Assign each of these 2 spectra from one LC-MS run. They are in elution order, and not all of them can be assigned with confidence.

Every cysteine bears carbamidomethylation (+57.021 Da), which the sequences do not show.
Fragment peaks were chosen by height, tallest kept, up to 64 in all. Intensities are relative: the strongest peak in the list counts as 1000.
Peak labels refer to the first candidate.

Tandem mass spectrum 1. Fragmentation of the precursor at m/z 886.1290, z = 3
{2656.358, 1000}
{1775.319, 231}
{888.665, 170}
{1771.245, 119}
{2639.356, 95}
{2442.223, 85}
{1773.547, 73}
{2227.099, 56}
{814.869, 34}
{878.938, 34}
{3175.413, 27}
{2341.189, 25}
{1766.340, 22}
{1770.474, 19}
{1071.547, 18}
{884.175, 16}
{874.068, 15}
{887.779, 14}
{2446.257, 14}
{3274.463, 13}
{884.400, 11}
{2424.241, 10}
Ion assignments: {"y22": 2341.189, "y23": 2442.223, "y23-H2O": 2424.241, "precursor": 2656.358}
ID: TLTISDNGVGMTRDEVIDHLGTIAK
Chance of being right: 0.60

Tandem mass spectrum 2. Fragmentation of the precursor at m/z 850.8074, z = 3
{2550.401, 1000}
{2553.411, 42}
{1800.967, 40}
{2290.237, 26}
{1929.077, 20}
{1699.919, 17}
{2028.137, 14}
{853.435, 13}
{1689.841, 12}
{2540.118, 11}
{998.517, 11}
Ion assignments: {"y17": 1800.967, "y18": 1929.077, "y19": 2028.137, "y21": 2290.237, "precursor": 2550.401}
ID: IFDFVKPGVITGDDVQKVFQVAK
Chance of being right: 0.60

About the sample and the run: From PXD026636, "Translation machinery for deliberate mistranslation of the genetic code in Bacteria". Sample from Escherichia coli. Affinity-purified GFP-mCherry from E. coli; reduction, alkylation, trypsin and chymotrypsin digestion; nanoElute nanoLC on 15 cm C18 column, 21 min gradient; timsTOF Pro with trapped ion mobility. Sample details: material: affinity-purified GFP-mCherry reporter protein; extract: trypsin and chymotrypsin digest. Protease used: trypsin. Source instrument: timsTOF Pro.